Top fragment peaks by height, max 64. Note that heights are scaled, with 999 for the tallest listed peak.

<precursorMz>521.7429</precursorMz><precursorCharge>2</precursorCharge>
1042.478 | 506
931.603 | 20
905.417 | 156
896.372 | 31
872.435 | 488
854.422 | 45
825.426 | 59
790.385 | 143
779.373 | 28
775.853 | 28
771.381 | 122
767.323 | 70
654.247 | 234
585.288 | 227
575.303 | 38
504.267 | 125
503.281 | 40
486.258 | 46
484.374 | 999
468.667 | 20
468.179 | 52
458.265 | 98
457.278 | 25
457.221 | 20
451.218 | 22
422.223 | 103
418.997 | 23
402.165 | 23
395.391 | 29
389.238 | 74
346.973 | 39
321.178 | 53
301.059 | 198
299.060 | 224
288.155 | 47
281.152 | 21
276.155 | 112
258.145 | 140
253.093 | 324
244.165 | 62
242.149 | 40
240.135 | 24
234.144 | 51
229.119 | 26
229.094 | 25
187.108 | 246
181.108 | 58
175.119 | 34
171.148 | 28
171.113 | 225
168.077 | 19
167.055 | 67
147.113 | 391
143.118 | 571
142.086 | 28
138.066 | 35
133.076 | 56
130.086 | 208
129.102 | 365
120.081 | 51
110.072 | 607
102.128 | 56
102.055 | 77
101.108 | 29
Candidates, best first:
1) HDSGAADLEK (0.99)
Mods: none
Explained intensity: 45%
Backbone bonds with an ion: 7 of 9
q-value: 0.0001
Taxon: Danio rerio
Precursor neutral mass: 1041.471 Da
Peaks accounted for:
1042.478 | 506 precursor
931.603 | 20 unknown
905.417 | 156 y9
896.372 | 31 b9
872.435 | 488 unknown
854.422 | 45 unknown
825.426 | 59 unknown
790.385 | 143 y8
779.373 | 28 unknown
775.853 | 28 unknown
771.381 | 122 unknown
767.323 | 70 b8
654.247 | 234 b7
585.288 | 227 unknown
575.303 | 38 y5
504.267 | 125 y4
503.281 | 40 unknown
486.258 | 46 y4-H2O
484.374 | 999 unknown
468.667 | 20 unknown
468.179 | 52 b5
458.265 | 98 unknown
457.278 | 25 unknown
457.221 | 20 unknown
451.218 | 22 unknown
422.223 | 103 unknown
418.997 | 23 unknown
402.165 | 23 unknown
395.391 | 29 unknown
389.238 | 74 y3
346.973 | 39 unknown
321.178 | 53 unknown
301.059 | 198 unknown
299.060 | 224 unknown
288.155 | 47 y5++
281.152 | 21 unknown
276.155 | 112 y2
258.145 | 140 y2-H2O
253.093 | 324 b2
244.165 | 62 unknown
242.149 | 40 unknown
240.135 | 24 unknown
234.144 | 51 unknown
229.119 | 26 unknown
229.094 | 25 unknown
187.108 | 246 unknown
181.108 | 58 unknown
175.119 | 34 unknown
171.148 | 28 unknown
171.113 | 225 unknown
168.077 | 19 unknown
167.055 | 67 unknown
147.113 | 391 y1
143.118 | 571 unknown
142.086 | 28 unknown
138.066 | 35 unknown
133.076 | 56 unknown
130.086 | 208 y1-NH3
129.102 | 365 y1-H2O
120.081 | 51 unknown
110.072 | 607 H immonium
102.128 | 56 unknown
102.055 | 77 E immonium
101.108 | 29 K immonium

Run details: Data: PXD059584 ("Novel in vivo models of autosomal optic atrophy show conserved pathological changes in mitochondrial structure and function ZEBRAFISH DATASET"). The sample originates from Danio rerio. 25 larval heads lysed in LYSE buffer with beads and sonication; iST kit (PreOmics) digestion; C18 nano-LC (Ultimate 3000 RSLCnano) on Q Exactive, HCD; MaxQuant label-free quantification. Experimental condition: material: larval heads. Enzyme: trypsin. These spectra were measured on Q Exactive. Fragments with a clear isotope pattern were recalculated as singly charged ions.